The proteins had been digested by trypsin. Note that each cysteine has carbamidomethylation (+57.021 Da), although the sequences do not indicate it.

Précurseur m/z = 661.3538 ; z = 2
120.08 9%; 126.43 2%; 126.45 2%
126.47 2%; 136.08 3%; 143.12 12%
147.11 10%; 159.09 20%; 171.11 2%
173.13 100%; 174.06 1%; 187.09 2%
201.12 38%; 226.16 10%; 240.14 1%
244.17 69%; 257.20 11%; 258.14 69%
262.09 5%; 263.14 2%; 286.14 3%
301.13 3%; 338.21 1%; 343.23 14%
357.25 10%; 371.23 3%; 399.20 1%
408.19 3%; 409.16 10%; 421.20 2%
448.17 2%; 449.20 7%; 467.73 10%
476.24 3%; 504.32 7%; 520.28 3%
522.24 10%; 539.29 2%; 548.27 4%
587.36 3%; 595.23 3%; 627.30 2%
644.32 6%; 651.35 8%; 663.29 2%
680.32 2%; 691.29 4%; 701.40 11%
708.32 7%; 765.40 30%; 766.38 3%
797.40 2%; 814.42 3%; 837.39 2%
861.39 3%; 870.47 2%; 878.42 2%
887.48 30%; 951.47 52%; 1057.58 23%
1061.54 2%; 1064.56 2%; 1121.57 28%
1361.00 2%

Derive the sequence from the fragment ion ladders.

The precursor, m/z 661.3538 with charge state 2+, has neutral mass 1320.693 Da.

For the y series, read from the C-terminus and start from water plus a proton (19.018):
y1 147.11: +128.09 = K
y2 244.17: +97.06 = P
y3 357.25: +113.08 = L/I
y4 504.32: +147.07 = F
y5 651.35: +147.03 = M(+15.99)
y6 765.40: +114.05 = N
y7 951.47: +186.07 = W
y8 1064.56: +113.09 = L/I
y9 1121.57: +57.01 = G
Subtracting the last y ion from MH+: 200.13 = a gap that could be L/I + S, or T + V

b ions: N-terminus first, starting mass one proton (1.007):
b2 201.12: +200.11 = a gap that could be L/I + S, or T + V
b3 258.14: +57.02 = G
b4 371.23: +113.09 = L/I

Partial sequence: <200.11>GLWNM(+15.99)FLPK. L = Leu or Ile.

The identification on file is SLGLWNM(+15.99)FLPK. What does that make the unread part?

200.11: SL, 200.116 by calculation
Whole peptide: calculated 1320.690 Da, measured 1320.693.

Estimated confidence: confident
Assigned peaks:
- 120.08: Imm-F
- 143.12: LG-CO internal
- 147.11: y1
- 159.09: Imm-W
- 171.11: LG internal
- 173.13: a2
- 201.12: b2
- 226.16: y2-H2O
- 244.17: y2
- 258.14: b3
- 262.09: NM(+15.99) internal
- 301.13: WN internal
- 343.23: a4
- 357.25: y3
- 371.23: b4
- 408.19: M(+15.99)FL internal
- 409.16: NM(+15.99)F internal
- 448.17: WNM(+15.99) internal
- 467.73: y7-NH3^2
- 476.24: y7^2
- 504.32: y4
- 522.24: NM(+15.99)FL internal
- 587.36: y5-CH4SO
- 595.23: WNM(+15.99)F internal
- 651.35: y5
- 701.40: y6-CH4SO
- 765.40: y6
- 887.48: y7-CH4SO
- 951.47: y7
- 1057.58: y9-CH4SO
- 1064.56: y8
- 1121.57: y9